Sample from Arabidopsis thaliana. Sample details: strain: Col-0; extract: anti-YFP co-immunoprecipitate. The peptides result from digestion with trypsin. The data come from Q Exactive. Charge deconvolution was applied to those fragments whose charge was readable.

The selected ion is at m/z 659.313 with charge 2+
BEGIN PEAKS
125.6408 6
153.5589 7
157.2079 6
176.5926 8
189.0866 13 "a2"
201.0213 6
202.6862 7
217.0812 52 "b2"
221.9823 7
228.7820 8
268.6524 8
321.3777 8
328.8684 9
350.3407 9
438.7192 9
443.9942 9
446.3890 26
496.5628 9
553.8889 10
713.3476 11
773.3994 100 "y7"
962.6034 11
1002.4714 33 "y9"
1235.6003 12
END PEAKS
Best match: SEVNDPDTVVDK (90%)
Modifications: none | Elemental formula: C54H88N14O24 | Bonds covered: 3 of 11 | Measured neutral mass: 1316.611 Da